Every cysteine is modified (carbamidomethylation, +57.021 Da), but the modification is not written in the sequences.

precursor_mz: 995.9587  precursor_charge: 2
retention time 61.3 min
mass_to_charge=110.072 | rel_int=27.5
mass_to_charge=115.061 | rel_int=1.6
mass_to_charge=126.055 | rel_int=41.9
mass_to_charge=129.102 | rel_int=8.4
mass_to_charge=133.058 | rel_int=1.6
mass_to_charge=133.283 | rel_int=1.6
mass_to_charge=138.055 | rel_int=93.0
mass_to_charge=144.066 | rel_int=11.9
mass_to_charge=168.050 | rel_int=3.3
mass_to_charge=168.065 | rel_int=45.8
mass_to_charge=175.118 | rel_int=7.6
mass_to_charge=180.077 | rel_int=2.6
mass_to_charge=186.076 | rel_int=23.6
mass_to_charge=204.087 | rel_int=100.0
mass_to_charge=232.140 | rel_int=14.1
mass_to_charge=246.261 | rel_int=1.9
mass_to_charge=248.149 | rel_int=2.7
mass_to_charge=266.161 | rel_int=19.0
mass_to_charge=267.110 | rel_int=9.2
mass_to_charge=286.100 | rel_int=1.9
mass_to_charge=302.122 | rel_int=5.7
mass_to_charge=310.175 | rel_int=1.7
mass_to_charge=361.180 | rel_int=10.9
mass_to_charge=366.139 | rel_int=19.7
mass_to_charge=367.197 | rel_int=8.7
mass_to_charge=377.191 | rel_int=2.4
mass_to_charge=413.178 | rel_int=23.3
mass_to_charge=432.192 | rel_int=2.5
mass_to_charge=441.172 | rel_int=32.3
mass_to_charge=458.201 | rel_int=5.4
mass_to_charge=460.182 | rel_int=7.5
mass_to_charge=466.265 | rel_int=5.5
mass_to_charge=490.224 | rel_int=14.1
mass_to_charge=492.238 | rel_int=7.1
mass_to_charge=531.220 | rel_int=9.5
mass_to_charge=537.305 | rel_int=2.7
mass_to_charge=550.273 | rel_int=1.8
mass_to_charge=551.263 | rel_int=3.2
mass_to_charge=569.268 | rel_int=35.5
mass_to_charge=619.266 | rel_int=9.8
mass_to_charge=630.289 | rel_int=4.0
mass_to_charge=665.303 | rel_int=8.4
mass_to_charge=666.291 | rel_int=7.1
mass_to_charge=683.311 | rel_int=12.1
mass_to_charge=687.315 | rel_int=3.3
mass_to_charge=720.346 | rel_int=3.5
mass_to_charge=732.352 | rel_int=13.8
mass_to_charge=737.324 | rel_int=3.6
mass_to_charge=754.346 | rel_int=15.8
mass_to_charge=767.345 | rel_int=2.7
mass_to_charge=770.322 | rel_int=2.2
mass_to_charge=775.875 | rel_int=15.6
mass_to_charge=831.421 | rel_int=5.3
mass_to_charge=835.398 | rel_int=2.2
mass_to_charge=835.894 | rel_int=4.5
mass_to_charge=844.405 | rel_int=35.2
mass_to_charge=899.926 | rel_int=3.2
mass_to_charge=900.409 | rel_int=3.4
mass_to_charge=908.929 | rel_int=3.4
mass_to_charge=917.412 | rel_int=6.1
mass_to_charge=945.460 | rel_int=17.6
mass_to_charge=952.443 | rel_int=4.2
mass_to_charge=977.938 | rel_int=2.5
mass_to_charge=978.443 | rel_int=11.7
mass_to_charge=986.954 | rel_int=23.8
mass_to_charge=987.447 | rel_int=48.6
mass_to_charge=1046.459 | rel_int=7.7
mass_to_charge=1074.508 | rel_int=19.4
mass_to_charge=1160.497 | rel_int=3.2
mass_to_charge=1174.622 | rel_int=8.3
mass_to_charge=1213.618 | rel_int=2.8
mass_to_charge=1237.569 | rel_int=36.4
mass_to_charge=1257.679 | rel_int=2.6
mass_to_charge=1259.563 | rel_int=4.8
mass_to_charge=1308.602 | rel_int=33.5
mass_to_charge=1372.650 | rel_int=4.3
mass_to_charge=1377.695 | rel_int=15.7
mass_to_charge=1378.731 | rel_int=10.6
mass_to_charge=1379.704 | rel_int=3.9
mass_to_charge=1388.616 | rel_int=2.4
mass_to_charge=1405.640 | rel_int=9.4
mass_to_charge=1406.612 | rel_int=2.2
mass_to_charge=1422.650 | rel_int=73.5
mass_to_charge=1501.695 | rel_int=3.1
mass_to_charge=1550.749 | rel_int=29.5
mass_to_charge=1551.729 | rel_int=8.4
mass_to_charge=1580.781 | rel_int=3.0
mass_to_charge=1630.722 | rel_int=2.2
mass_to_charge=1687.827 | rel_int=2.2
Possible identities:
#1 SSEHKNAYENVLEEEGR (confident, 99%)
Molecular formula: C82H127N25O33
Cleavages seen: 16 of 16
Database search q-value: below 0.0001
Source protein: PDZK1-interacting protein 1 (Pdzk1ip1, Q9CQH0)
Neutral mass: 1989.903 Da
Peak assignments: 110.072 imm(H); 175.118 y1; 232.140 y2; 266.161 internal HK; 267.110 internal EH; 286.100 b3-H2O; 361.180 y3; 413.178 a4; 441.172 b4; 490.224 y4; 551.263 b5-H2O; 569.268 b5; 619.266 y5; 630.289 b11++; 665.303 b6-H2O; 666.291 b6-NH3; 683.311 b6; 732.352 y6; 737.324 b7-NH3; 754.346 b7; 775.875 y13++; 831.421 y7; 835.398 y14-H2O++; 835.894 y14-NH3++; 844.405 y14++; 899.926 y15-H2O++; 900.409 y15-NH3++; 908.929 y15++; 917.412 b8; 945.460 y8; 952.443 y16++; 986.954 prec-H2O++; 987.447 prec-NH3++; 1046.459 b9; 1074.508 y9; 1160.497 b10; 1237.569 y10; 1259.563 b11; 1308.602 y11; 1372.650 b12; 1405.640 y12-NH3; 1422.650 y12; 1501.695 b13; 1550.749 y13; 1630.722 b14

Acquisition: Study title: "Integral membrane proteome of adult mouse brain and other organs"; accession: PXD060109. organism=Mus musculus. The sample: genotype: wild type; material: kidney; extract: integral membrane fraction (carbonate-extracted); time: adult. The digestion used trypsin.